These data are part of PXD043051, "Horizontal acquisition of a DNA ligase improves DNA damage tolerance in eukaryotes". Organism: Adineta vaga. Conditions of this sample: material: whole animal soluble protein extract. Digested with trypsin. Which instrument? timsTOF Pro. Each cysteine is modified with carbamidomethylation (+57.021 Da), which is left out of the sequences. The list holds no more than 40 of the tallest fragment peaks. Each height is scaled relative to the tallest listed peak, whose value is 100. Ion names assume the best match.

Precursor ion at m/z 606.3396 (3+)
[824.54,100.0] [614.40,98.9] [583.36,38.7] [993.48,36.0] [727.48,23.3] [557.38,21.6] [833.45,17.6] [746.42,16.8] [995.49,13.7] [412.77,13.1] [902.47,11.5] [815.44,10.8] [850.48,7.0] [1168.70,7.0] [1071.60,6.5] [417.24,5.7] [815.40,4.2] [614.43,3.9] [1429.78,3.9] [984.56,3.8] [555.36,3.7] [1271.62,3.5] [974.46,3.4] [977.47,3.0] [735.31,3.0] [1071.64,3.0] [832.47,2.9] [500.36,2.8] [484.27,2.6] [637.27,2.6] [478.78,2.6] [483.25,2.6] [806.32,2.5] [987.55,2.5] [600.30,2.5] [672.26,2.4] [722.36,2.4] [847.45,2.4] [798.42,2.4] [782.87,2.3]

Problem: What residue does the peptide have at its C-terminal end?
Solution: Arginine (R)

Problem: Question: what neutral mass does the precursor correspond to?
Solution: A neutral mass of 1815.997 Da follows from (m/z − 1.00728) × 3.

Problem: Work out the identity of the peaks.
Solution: 500.36 (y(4)) | 557.38 (y(5) +G) | 614.40 (y(6) +G) | 727.48 (y(7) +L) | 824.54 (y(8) +P) | 412.77 (y(8)++) | 984.56 (y(9) +C) | 1071.60 (y(10) +S) | 583.36 (b(6)) | 746.42 (b(7) +Y) | 833.45 (b(8) +S) | 993.48 (b(9) +C) | 484.27 (y(9)-NH3++) | 815.44 (b(8)-H2O) | 555.36 (a(6))

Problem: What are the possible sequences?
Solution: KLGGQVYSCPLGGLLVR, 0.99

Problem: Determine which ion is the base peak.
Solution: The ion y(8) accounts for m/z 824.54: the last 8 residues (PLGGLLVR), charge 1+.

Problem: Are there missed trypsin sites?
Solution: 1 (after K1).

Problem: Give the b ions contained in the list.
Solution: b6, b7, b8 and b9.